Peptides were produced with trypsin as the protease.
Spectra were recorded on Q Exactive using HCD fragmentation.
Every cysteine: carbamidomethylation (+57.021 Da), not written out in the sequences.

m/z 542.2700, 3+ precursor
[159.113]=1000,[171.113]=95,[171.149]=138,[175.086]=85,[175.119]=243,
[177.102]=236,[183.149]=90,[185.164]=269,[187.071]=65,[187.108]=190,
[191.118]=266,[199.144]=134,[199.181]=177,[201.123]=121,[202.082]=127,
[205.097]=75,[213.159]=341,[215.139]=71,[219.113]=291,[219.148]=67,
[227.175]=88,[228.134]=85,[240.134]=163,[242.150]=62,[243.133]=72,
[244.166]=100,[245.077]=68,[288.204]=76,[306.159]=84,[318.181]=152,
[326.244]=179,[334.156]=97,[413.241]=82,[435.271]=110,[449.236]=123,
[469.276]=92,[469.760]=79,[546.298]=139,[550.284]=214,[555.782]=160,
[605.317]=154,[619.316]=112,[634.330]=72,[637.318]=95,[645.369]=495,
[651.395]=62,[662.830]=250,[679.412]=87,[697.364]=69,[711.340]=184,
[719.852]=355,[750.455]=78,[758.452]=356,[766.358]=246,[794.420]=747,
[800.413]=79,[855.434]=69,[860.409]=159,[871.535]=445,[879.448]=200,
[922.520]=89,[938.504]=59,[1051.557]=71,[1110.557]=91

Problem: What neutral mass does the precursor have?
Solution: 1623.788 Da; that is (m/z − 1.00728) times 3.

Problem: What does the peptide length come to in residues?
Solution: Peptide length = 14 residues.

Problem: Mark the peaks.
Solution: 159.113: a2, 175.119: y1, 187.108: b2, 288.204: y2, 435.271: y3, 619.316: y10^2, 662.830: y11^2, 697.364: y5, 711.340: y12-17^2, 719.852: y12^2, 794.420: y6, 922.520: y7, 1051.557: y8

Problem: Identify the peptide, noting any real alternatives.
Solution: SVNSGEEKPFDFLR
Probability correct: 0.99
Runners-up: none